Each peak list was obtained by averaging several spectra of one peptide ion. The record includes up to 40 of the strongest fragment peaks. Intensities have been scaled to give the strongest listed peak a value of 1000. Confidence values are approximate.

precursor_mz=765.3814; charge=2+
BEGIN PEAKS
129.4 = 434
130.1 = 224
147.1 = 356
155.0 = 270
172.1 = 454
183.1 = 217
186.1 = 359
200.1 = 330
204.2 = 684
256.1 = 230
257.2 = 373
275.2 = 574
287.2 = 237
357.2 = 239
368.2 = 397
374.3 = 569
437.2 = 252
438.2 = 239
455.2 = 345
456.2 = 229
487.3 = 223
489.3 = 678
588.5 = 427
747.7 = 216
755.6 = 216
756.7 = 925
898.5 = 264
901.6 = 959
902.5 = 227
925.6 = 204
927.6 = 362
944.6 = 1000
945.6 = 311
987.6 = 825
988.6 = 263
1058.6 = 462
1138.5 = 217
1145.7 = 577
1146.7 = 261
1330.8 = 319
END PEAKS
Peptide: QAGQSAGDNIVDVAGK
Reliability: confident
Monoisotopic mass: 1528.7481 Da
Share of listed intensity explained: 63%
Residues the ladder does not order: Q1-A2, G7-I10
Ions assigned:
- 147.1: y(1)
- 204.2: y(2)
- 275.2: y(3)
- 374.3: y(4)
- 489.3: y(5)
- 588.5: y(6)
- 987.6: y(10)
- 1058.6: y(11)
- 1145.7: y(12)
- 1330.8: y(14)
- 200.1: b(2)
- 257.2: b(3)
- 186.1: y(2)-H2O
- 183.1: b(2)-NH3
- 368.2: b(4)-NH3
- 455.2: b(5)-NH3
- 925.6: b(10)-NH3
- 1138.5: b(12)-H2O
- 172.1: a(2)
- 357.2: a(4) or y(4)-NH3
- 756.7: precursor-H2O 2+
- 988.6: y(10) isotope
- 1146.7: y(12) isotope

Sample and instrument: The sample under study is from Zea mays. Acquired with HCD fragmentation. Fragment masses are of low resolution, good to about 0.5 m/z.